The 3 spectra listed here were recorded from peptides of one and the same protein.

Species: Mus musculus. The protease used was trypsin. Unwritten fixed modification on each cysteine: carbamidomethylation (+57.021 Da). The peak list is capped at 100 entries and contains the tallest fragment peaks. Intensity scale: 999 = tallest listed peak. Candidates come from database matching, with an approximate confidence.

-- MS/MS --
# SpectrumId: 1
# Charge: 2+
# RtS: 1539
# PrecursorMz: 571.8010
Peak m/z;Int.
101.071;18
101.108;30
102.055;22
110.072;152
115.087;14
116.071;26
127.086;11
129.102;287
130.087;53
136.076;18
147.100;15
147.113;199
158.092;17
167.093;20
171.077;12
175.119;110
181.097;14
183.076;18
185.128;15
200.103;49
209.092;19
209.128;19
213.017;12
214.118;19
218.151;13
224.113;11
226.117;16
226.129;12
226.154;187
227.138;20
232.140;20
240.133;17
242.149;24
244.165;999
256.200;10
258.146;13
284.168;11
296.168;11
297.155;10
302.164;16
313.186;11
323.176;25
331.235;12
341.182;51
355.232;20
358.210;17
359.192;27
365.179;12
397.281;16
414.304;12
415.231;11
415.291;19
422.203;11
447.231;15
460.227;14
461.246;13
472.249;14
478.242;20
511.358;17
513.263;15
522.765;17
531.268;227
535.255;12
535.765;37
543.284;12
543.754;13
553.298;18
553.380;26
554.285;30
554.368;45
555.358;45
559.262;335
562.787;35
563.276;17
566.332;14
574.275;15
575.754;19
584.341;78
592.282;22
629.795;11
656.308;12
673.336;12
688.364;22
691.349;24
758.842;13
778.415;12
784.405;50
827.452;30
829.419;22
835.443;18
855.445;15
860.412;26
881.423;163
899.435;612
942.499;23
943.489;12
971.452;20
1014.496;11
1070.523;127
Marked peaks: y1 = 147.113; y2 = 244.165; y3 = 359.192; y5 = 584.341; y7 = 778.415; y8 = 835.443; b2 = 209.092; b4 = 365.179; b5 = 422.203; b6 = 559.262; b7 = 656.308; b8 = 784.405; b9 = 899.435; y1-H2O = 129.102; y1-NH3 = 130.087; y2-H2O = 226.154; y2-NH3 = 227.138; y3-H2O = 341.182; y5-H2O = 566.332; b9-H2O = 881.423; a2 = 181.097; a6 = 531.268; VGG internal = 214.118; HPKD internal = 478.242; imm. Q = 101.071; imm. K = 101.108; imm. H = 110.072
Best match: [Gln->pyro-Glu]-QPVGGHPKDPK, almost certain, 99%

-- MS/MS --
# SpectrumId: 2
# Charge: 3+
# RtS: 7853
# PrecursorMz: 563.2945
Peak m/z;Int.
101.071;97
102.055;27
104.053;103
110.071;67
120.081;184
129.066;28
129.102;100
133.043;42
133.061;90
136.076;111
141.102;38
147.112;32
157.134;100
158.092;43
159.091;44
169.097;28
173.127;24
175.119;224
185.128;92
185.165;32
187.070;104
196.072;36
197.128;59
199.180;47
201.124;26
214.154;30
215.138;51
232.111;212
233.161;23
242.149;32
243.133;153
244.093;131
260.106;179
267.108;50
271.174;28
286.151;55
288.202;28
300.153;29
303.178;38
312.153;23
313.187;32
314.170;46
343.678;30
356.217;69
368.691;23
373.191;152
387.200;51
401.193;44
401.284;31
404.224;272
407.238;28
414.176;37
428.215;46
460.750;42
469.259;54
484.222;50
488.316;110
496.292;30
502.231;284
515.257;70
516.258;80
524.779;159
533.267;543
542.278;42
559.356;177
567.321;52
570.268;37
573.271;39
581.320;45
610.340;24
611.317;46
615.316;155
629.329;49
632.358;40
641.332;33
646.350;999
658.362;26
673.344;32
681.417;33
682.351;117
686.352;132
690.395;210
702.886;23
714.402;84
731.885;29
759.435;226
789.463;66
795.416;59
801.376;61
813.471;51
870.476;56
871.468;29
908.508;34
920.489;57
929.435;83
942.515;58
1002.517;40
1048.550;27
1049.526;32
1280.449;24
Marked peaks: y1 = 175.119; y2 = 303.178; y3 = 404.224; y4 = 533.267; y5 = 646.350; y6 = 759.435; y8 = 1002.517; b2 = 260.106; b3 = 373.191; b4 = 502.231; b5 = 615.316; b6 = 686.352; b7 = 801.376; b8 = 929.435; y1-NH3 = 158.092; y2-NH3 = 286.151; y3-NH3 = 387.200; y4-H2O = 515.257; y5-NH3 = 629.329; b4-H2O = 484.222; a1 = 133.043; a2 = 232.111; a6 = 658.362; LA-CO internal = 157.134; LA internal = 185.128; AD internal = 187.070; QI-CO internal = 214.154; LE-CO internal = 215.138; QI internal = 242.149; LE internal = 243.133; DQ internal = 244.093; LAD internal = 300.153; ELA internal = 314.170; LEL internal = 356.217; LADQ internal = 428.215; imm. Q = 101.071; imm. E = 102.055
Best match: CVLELADQILETQR, almost certain, 99%

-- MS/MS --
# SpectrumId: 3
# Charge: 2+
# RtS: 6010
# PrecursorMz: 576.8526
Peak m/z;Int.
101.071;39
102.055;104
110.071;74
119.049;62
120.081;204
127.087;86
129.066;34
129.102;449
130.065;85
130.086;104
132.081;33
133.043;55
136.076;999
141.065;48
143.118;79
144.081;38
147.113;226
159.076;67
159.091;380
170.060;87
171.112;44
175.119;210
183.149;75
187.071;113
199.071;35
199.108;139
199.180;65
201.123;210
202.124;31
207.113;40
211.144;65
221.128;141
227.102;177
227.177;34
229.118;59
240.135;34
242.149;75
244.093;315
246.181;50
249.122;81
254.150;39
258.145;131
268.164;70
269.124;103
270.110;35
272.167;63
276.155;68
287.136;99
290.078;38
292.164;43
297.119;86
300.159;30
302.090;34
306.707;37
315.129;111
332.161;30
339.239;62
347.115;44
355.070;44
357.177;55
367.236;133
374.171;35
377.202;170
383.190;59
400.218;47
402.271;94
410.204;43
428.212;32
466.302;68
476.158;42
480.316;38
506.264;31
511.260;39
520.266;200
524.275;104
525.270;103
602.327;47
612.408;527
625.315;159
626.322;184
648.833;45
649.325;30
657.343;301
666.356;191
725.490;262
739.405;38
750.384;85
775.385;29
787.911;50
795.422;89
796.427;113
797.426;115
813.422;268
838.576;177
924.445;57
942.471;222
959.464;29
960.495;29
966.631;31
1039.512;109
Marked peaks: y1 = 147.113; y2 = 246.181; y4 = 402.271; y6 = 612.408; y6++ = 306.707; y7 = 725.490; y8 = 838.576; y10 = 966.631; b2 = 187.071; b3 = 244.093; b4 = 315.129; b5 = 428.212; y1-H2O = 129.102; y1-NH3 = 130.086; b4-H2O = 297.119; b5-H2O = 410.204; a2 = 159.076; a4 = 287.136; a5 = 400.218; GAL internal = 242.149; PIG internal = 268.164; DGAL internal = 357.177; PIGV internal = 367.236; PIGVV internal = 466.302
Best match: ADGALLPIGVVK, almost certain, 99%

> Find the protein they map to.
Intercellular adhesion molecule 1 (Icam1, P13597).

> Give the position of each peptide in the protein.
QPVGGHPKDPK (159-169), CVLELADQILETQR (292-305), ADGALLPIGVVK (438-449).

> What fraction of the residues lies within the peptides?
Together they cover 37 out of 537 residues (7%).